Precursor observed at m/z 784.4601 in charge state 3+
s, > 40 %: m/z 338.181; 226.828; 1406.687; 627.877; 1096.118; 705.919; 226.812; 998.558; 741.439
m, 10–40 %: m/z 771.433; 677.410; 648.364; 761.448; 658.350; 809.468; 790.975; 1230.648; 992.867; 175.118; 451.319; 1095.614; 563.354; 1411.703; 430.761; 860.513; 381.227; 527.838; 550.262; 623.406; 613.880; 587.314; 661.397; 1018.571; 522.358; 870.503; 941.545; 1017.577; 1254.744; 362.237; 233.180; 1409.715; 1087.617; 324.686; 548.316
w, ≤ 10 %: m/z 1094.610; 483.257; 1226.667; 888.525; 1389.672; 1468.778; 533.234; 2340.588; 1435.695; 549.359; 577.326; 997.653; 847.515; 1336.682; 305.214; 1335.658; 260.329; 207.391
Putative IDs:
1. [TMTpro]-RPILVNGAEVGAVIASPVER, 99%
Formula: C98[13C]7H180N28[15N]2O30; Calculated monoisotopic mass: 2350.3657 Da; Precursor error: -3.1 ppm; Explained intensity: 36%; Bonds covered: 12 of 19; Measured neutral mass: 2350.358 Da
Fragment matches: 627.877 b9++, 705.919 b11++, 998.558 y10, 741.439 b12++, 771.433 y7, 677.410 b10++, 658.350 y6, 790.975 b13++, 175.118 y1, 563.354 b8++, 527.838 b7++, 587.314 y5, 870.503 y8, 941.545 y9, 1254.744 b9, 483.257 y4-NH3, 1226.667 y12, 1468.778 y15, 997.653 b6, 847.515 b14++, 305.214 cleaved tag

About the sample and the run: Enzymatic digestion was performed using trypsin. Spectra from Orbitrap Fusion Lumos.